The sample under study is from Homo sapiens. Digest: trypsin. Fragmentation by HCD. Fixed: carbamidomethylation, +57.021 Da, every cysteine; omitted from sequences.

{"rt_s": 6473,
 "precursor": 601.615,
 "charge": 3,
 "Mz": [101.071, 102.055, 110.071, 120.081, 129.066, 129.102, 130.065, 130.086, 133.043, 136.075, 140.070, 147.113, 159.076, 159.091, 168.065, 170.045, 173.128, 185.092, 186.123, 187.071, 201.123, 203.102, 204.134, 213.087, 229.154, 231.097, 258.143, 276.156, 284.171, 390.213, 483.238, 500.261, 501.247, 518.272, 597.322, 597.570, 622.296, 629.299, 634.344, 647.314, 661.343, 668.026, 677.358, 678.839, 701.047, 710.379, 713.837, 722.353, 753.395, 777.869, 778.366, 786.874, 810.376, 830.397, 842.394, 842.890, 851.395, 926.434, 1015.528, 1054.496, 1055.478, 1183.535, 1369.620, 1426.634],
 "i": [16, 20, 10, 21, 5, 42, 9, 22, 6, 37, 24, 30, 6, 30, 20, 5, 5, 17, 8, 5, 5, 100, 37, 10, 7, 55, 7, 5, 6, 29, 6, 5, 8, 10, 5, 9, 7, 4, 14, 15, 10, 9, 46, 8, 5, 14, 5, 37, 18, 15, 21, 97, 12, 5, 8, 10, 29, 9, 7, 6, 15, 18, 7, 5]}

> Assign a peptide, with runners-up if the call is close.
TEESLRNYYEQWGK, very high, 99%

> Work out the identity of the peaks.
imm Q (101.071); imm E (102.055); y(1)-H2O+ (129.102); y(1)-NH3+ (130.086); imm Y (136.075); y(1)+ (147.113); imm W (159.091); internal SL-CO (173.128); y(2)-H2O+ (186.123); internal SL (201.123); a(2)+ (203.102); y(2)+ (204.134); b(2)-H2O+ (213.087); b(2)+ (231.097); y(3)+ (390.213); y(4)-H2O+ (500.261); y(4)-NH3+ (501.247); y(4)+ (518.272); y(9)++ (622.296); y(5)-H2O+ (629.299); y(5)+ (647.314); y(10)++ (678.839); y(11)-NH3++ (713.837); y(11)++ (722.353); y(12)-H2O++ (777.869); y(12)-NH3++ (778.366); y(12)++ (786.874); y(6)+ (810.376); b(7)+ (830.397); y(13)-H2O++ (842.394); y(13)-NH3++ (842.890); y(13)++ (851.395)

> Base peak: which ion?
It is a(2)+ at m/z 203.102: the first 2 residues (TE), charge 1+, minus CO.